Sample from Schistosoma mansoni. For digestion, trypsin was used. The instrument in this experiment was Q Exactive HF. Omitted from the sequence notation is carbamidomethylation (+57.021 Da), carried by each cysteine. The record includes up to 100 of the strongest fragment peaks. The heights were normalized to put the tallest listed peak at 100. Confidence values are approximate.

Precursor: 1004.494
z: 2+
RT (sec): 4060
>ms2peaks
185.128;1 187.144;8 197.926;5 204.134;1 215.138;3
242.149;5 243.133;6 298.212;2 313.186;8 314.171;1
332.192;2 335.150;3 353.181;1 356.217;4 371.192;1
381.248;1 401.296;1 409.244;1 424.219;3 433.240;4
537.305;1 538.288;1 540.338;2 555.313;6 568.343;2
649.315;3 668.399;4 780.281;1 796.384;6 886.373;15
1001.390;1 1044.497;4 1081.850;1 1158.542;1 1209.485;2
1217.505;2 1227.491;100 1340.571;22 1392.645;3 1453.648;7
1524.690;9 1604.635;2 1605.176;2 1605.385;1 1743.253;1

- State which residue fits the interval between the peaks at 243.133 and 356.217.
  The spacing comes out at 113.084. That corresponds to leucine or isoleucine (L/I), residue mass 113.084.

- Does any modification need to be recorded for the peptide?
  No.

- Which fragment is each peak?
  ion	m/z
y10	1227.49
y11	1340.57
y7	886.37
y13	1524.69
internal-LQA	313.19
y12	1453.65
b2	243.13
b5	555.31
internal-LQ	242.15
b6	668.40
b3	356.22
a2	215.14
y2	335.15
internal-ALL	298.21
y10-H2O	1209.49
internal-ELQ-H2O	353.18
b5-NH3	538.29
internal-ELQ	371.19
y8	1001.39
internal-AL	185.13
b5-H2O	537.31

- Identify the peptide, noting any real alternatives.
  LELQALLPEDTGTYECR (90%)

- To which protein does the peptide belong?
  non-specific serine/threonine protein kinase (A0A5K4ELN3), residues 6246 to 6262; the same sequence is also encoded elsewhere (other genes: 1).

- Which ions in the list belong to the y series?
  y2, y7, y8, y10, y11, y12 and y13.